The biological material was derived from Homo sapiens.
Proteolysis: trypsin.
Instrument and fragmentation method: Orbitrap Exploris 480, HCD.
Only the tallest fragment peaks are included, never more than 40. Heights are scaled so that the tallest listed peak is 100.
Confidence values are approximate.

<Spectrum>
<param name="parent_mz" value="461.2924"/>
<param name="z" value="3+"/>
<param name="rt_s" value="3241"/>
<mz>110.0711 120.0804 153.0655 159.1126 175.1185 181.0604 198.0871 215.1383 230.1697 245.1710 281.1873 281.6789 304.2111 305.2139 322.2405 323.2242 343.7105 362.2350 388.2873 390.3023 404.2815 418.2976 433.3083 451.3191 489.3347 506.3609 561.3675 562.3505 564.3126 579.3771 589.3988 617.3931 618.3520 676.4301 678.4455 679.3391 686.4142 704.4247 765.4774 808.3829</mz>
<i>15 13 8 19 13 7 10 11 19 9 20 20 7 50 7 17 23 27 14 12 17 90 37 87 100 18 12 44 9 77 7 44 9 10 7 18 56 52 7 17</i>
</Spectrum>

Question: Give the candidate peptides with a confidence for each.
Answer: [TMTpro]-LAQSVQK[TMTpro]
Reliability: 99%

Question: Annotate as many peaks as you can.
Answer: 281.6789 is y2-NH3 2+, 305.2139 is whole tag, 390.3023 is a1, 418.2976 is b1, 433.3083 is y1-H2O, 451.3191 is y1, 489.3347 is b2, 561.3675 is y2-H2O, 562.3505 is y2-NH3, 579.3771 is y2, 589.3988 is a3, 617.3931 is b3, 676.4301 is a4, 678.4455 is y3, 686.4142 is b4-H2O, 704.4247 is b4, 765.4774 is y4